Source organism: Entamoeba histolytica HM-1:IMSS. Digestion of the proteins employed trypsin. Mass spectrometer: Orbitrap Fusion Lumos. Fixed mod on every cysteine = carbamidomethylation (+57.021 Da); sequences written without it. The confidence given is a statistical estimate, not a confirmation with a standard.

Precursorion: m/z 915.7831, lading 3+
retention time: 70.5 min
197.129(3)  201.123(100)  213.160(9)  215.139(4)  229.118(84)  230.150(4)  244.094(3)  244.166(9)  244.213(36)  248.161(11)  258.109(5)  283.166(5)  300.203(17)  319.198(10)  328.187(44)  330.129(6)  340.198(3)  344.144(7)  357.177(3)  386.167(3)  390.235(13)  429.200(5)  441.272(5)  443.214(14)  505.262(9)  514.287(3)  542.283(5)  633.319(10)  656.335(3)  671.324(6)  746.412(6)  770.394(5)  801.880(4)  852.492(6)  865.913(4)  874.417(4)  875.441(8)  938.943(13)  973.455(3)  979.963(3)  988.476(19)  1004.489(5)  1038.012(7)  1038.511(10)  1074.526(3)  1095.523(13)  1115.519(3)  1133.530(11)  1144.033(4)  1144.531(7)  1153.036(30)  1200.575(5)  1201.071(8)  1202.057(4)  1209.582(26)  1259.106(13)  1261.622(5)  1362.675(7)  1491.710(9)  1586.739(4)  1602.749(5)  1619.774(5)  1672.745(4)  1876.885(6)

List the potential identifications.
DIVLDDVVEQQETKEEEIQDAATK - 99%

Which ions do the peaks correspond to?
248.161 y2, 319.198 y3, 390.235 y4, 505.262 y5, 633.319 y6, 875.441 y8, 1004.489 y9, 1133.530 y10, 1261.622 y11, 1362.675 y12, 1491.710 y13, 1619.774 y14, 874.417 y15++, 1876.885 y16, 938.943 y16++, 988.476 y17++, 1038.012 y18++, 1095.523 y19++, 1153.036 y20++, 1209.582 y21++, 1259.106 y22++, 229.118 b2, 328.187 b3, 441.272 b4, 671.324 b6, 770.394 b7, 230.150 y2-H2O, 1115.519 y10-H2O, 1602.749 y14-NH3, 801.880 y14-NH3++, 865.913 y15-NH3++, 979.963 y17-NH3++, 1144.033 y20-H2O++, 1144.531 y20-NH3++, 1200.575 y21-H2O++, 1201.071 y21-NH3++, 201.123 a2, 213.160 internal IV, 244.094 internal QD, 258.109 internal EQ, 330.129 internal DDV, 344.144 internal LDD, 357.177 internal VEQ, 386.167 internal EQQ, 429.200 internal DDVV, 443.214 internal VLDD, 1038.511 y18++ isotope

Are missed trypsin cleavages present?
After K14; 1 in total.